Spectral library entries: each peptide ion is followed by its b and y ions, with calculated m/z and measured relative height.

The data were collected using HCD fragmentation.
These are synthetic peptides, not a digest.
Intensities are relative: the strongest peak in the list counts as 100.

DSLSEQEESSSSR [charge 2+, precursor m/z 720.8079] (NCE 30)
{175.119, 3} y1
{203.066, 18} b2
{262.151, 6} y2
{316.150, 13} b3
{349.183, 11} y3
{403.182, 11} b4
{436.215, 18} y4
{455.199, 3} y8++
{523.247, 37} y5
{619.778, 3} y11++
{652.290, 38} y6
{781.332, 58} y7
{789.326, 2} b7
{909.391, 66} y8
{1038.433, 45} y9
{1125.465, 100} y10
{1238.550, 5} y11

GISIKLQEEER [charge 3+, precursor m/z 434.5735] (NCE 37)
{171.113, 13} b2
{175.119, 30} y1
{258.145, 2} b3
{304.162, 33} y2
{433.204, 17} y3
{466.246, 22} y7++
{562.247, 23} y4
{566.304, 2} y9++
{690.305, 60} y5
{803.389, 100} y6
{931.484, 48} y7

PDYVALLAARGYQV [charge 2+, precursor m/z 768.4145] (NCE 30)
{213.087, 56} b2
{246.145, 8} y2
{376.150, 100} b3
{475.219, 26} b4
{546.256, 30} b5
{659.340, 24} b6
{693.368, 23} y6
{764.405, 66} y7
{877.489, 74} y8
{990.573, 43} y9
{1061.610, 80} y10
{1160.679, 22} y11
{1290.684, 10} b12
{1323.742, 9} y12
{1438.769, 10} y13

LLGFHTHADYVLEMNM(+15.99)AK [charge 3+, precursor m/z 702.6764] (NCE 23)
{147.113, 4} y1
{218.150, 3} y2
{227.175, 19} b2
{284.197, 3} b3
{365.185, 3} y3
{426.701, 13} y7++
{439.238, 7} b8++
{476.236, 3} y8++
{479.228, 14} y4
{496.751, 31} b9++
{578.283, 85} b10++
{610.269, 33} y5
{627.817, 100} b11++
{684.359, 38} b12++
{739.311, 66} y6
{748.880, 32} b13++
{814.401, 3} b14++
{838.382, 10} y14++
{852.395, 86} y7
{911.916, 4} y15++
{940.427, 51} y16++
{951.464, 15} y8
{992.495, 4} b9
{996.969, 3} y17++
{1114.527, 9} y9
{1155.558, 9} b10
{1254.627, 11} b11

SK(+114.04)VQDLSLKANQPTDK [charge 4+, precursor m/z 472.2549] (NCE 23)
{147.113, 3} y1
{230.624, 3} y4++
{262.140, 2} y2
{279.156, 2} b4++
{330.177, 7} b2
{336.669, 8} b5++
{363.187, 1} y3
{367.868, 1} y10+++
{393.211, 5} b6++
{405.563, 2} y11+++
{429.246, 6} b3
{436.727, 2} b7++
{451.241, 6} y8++
{460.240, 22} y4
{476.260, 1} b12+++
{486.591, 1} y13+++
{507.783, 12} y9++
{519.614, 2} y14+++
{542.293, 4} b14+++
{551.299, 100} y10++
{557.304, 4} b4
{588.299, 1} y5
{600.327, 1} y15+++
{607.841, 16} y11++
{649.857, 11} b11++
{665.354, 27} y12++
{672.331, 35} b5
{702.342, 3} y6
{713.886, 2} b12++
{729.383, 4} y13++
{773.379, 3} y7
{785.415, 2} b6
{901.474, 2} y8

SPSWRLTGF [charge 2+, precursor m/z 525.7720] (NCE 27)
{166.086, 70} y1
{185.092, 39} b2
{223.108, 46} y2
{272.124, 7} b3
{324.155, 7} y3
{364.198, 2} b6++
{414.722, 7} b7++
{433.730, 11} y7++
{437.239, 3} y4
{443.233, 10} b8++
{482.256, 92} y8++
{593.341, 27} y5
{614.305, 7} b5
{727.389, 9} b6
{779.420, 31} y6
{828.436, 18} b7
{866.452, 100} y7
{885.458, 14} b8
{963.505, 5} y8